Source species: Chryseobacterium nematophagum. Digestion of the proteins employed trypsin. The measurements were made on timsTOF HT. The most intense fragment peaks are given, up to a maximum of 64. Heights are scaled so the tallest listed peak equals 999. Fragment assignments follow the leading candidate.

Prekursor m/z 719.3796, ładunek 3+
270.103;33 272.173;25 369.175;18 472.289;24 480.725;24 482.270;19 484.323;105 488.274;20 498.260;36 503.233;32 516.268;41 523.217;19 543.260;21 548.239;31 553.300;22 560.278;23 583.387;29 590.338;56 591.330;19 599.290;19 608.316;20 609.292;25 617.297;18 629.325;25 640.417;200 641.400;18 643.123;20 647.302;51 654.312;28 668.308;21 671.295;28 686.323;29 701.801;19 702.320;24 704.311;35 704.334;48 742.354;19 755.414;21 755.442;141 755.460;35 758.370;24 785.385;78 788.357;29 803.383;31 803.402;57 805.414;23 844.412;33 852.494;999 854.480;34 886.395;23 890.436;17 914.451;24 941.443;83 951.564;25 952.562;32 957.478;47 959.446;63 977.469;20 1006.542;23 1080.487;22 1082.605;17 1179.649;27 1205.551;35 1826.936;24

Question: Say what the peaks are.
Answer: {"y2+": 272.173, "internal VPDG": 369.175, "y4+": 484.323, "a5+": 488.274, "b5-H2O+": 498.260, "b5+": 516.268, "y5+": 583.387, "y11++": 590.338, "y6+": 640.417, "b6+": 647.302, "b7-H2O+": 686.323, "b7+": 704.334, "y15++": 755.414, "y7+": 755.442, "b8-H2O+": 785.385, "b8+": 803.402, "y8+": 852.494, "b9+": 890.436, "y9+": 951.564, "b10-H2O+": 959.446, "b10+": 977.469, "y10+": 1082.605, "y11+": 1179.649, "b12+": 1205.551}

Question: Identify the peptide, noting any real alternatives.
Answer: STLDVMGVSSPMVPDGVLVPR, confident

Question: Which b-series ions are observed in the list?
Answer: b5, b6, b7, b8, b9, b10 and b12.

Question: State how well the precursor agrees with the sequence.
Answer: Calculation gives m/z 719.3745, hence an error of +7.1 ppm.